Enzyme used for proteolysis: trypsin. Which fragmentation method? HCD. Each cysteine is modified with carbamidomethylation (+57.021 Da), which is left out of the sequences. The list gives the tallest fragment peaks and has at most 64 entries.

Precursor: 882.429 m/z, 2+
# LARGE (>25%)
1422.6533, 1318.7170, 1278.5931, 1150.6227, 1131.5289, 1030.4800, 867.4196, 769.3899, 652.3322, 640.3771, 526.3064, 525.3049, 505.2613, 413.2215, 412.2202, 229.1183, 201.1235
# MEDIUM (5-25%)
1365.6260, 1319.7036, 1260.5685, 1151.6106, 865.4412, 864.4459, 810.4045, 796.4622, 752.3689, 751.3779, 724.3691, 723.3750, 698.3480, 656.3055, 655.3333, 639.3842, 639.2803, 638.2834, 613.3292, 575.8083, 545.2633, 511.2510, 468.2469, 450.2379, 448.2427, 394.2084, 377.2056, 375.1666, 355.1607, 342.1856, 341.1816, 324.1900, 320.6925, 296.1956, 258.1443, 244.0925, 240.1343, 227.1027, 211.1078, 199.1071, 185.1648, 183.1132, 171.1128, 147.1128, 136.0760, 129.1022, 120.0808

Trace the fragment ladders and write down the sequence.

Neutral precursor mass: 1762.843 Da, from m/z 882.429 at charge 2+.

y series, read from the C-terminus, starting from water plus a proton (19.018):
y1 147.1128: +128.0950 = K
y3 377.2056: +230.0928 = a gap that may be E + T, or M + V (this step gives no order)
y4 448.2427: +71.0371 = A
y5 505.2613: +57.0186 = G
y6 652.3322: +147.0709 = F
y7 723.3750: +71.0428 = A
y8 810.4045: +87.0295 = S
y9 867.4196: +57.0151 = G
y10 1030.4800: +163.0604 = Y
y11 1131.5289: +101.0489 = T
y12 1278.5931: +147.0642 = F
y13 1365.6260: +87.0329 = S
y14 1422.6533: +57.0273 = G
Last y ion to whole peptide (MH+): 341.20 = residues left unassigned

These steps get as far as [341.20 Da]GSFTYGSAFGA[230.0928 Da]K, leaving the gaps open.

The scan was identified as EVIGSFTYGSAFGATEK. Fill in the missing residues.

The gap of 341.20 is EVI, calculated 341.195.
The gap of 230.0928 is TE, calculated 230.090.
Peptide mass: 1762.841 Da (calculated).

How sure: 99%
Fragment ions:
* 120.0808 = imm(F)
* 129.1022 = y1-H2O
* 136.0760 = imm(Y)
* 147.1128 = y1
* 171.1128 = int. IG
* 201.1235 = a2
* 211.1078 = b2-H2O
* 229.1183 = b2
* 258.1443 = y2-H2O
* 324.1900 = b3-H2O
* 377.2056 = y3
* 448.2427 = y4
* 468.2469 = b5-H2O
* 505.2613 = y5
* 652.3322 = y6
* 723.3750 = y7
* 810.4045 = y8
* 867.4196 = y9
* 1030.4800 = y10
* 1131.5289 = y11
* 1260.5685 = y12-H2O
* 1278.5931 = y12
* 1365.6260 = y13
* 1422.6533 = y14